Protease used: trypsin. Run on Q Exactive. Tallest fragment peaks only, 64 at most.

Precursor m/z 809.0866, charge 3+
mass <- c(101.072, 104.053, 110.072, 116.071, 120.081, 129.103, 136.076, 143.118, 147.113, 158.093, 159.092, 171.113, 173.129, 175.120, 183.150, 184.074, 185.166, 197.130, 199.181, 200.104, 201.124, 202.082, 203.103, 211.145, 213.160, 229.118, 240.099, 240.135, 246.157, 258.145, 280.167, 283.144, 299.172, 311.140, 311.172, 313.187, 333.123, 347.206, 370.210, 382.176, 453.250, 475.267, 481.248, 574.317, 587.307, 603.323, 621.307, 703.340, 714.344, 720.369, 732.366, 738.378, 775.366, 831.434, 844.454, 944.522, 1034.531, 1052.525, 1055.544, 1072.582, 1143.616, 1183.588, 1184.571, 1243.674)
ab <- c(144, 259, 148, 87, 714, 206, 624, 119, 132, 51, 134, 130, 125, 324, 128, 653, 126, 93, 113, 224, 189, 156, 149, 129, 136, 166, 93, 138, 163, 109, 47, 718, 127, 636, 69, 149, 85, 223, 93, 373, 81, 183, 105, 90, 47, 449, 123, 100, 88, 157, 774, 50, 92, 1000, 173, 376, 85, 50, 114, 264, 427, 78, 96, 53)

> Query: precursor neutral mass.
2424.238 Da, found by subtracting 1.00728 from the m/z and multiplying the difference by 3.

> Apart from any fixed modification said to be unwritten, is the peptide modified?
No.

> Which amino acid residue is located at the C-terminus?
Arginine, symbol R.

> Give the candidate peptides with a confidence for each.
FYAVGTVLSNMVAQLVEQQTAR
Confidence in the match: 0.99

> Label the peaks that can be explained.
101.072,imm. Q
104.053,imm. M
120.081,imm. F
136.076,imm. Y
143.118,int(AV-CO)
158.093,y1-NH3+
171.113,int(AV)
173.129,int(TV-CO)
175.120,y1+
184.074,int(SN-H2O)
185.166,int(VL-CO)
200.104,int(AQ)
201.124,int(TV)
202.082,int(SN)
213.160,int(VL)
229.118,int(VE)
240.135,int(VGT-H2O)
246.157,y2+
258.145,int(VGT)
283.144,a2+
299.172,int(VAQ)
311.140,b2+
313.187,int(AQL)
333.123,int(SNM)
347.206,y3+
382.176,b3+
453.250,a4+
475.267,y4+
481.248,b4+
603.323,y5+
621.307,b6-H2O+
714.344,y6-H2O+
720.369,b7-H2O+
732.366,y6+
738.378,b7+
831.434,y7+
844.454,y15++
944.522,y8+
1034.531,b10-H2O+
1055.544,y9-NH3+
1072.582,y9+
1143.616,y10+
1183.588,b11+

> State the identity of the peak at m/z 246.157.
m/z 246.157 is y2+: the last 2 residues (AR), charge 1+.

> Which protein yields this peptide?
Cell differentiation protein rcd1 (NCU07071, Q7S6F2), residues 265 to 286.

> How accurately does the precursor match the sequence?
Since the calculated m/z is 809.0897, the error works out to -3.8 ppm.

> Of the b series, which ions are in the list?
b2, b3, b4, b7 and b11.